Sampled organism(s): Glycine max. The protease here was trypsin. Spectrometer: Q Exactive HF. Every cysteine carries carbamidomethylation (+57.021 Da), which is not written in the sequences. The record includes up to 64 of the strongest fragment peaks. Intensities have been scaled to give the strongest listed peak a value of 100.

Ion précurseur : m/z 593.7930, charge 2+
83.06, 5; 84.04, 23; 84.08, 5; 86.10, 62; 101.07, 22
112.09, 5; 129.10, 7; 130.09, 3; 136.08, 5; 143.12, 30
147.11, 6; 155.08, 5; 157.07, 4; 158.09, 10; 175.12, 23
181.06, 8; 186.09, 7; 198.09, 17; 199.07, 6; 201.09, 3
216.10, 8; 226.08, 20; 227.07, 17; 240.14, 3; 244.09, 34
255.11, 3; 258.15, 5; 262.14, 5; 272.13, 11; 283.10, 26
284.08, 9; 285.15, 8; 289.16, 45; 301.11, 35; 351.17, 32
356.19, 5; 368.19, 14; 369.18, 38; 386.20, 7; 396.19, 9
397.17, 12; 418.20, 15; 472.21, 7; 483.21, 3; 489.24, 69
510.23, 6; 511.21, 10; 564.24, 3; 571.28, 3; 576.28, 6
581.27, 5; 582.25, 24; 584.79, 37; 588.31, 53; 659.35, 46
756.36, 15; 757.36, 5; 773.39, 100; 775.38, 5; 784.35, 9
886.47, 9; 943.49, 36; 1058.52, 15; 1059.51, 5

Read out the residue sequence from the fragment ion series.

Neutral mass 1185.571 Da (precursor m/z 593.7930, 2+).

y series, reading in from the C-terminus, initial value water plus a proton (19.018):
y1 175.12: +156.10 = R
y2 289.16: +114.04 = N
y3 418.20: +129.04 = E
y4 489.24: +71.04 = A
y5 588.31: +99.07 = V
y6 659.35: +71.04 = A
y7 773.39: +114.04 = N
y8 886.47: +113.08 = L/I
y9 943.49: +57.02 = G
y10 1058.52: +115.03 = D
Gap from the last y ion to MH+: 128.06 = Q

b-ion ladder, read starting at the N-terminus, from a single proton (1.007):
b2 244.09: +243.08 = possibly D + Q, or E + N, or G + W (order not shown)
b3 301.11: +57.02 = G

Peptide match QDGINAVAENR; calc. mass 1185.574 Da. Telling L from I takes more than these masses.

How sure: 99%
Annotation: 175.12 -> y1, 289.16 -> y2, 418.20 -> y3, 489.24 -> y4, 588.31 -> y5, 659.35 -> y6, 773.39 -> y7, 886.47 -> y8, 943.49 -> y9, 1058.52 -> y10, 244.09 -> b2, 301.11 -> b3, 158.09 -> y1-17, 272.13 -> y2-17, 472.21 -> y4-17, 571.28 -> y5-17, 756.36 -> y7-17, 226.08 -> b2-18, 227.07 -> b2-17, 283.10 -> b3-18, 284.08 -> b3-17, 396.19 -> b4-18, 397.17 -> b4-17, 510.23 -> b5-18, 511.21 -> b5-17, 581.27 -> b6-18, 582.25 -> b6-17, 101.07 -> a1, 216.10 -> a2, 584.79 -> parent-18^2, 186.09 -> internal NA, 201.09 -> internal AE, 285.15 -> internal GIN, 356.19 -> internal GINA, 84.04 -> imm. E-18, 86.10 -> imm. L/I, 112.09 -> imm. R-17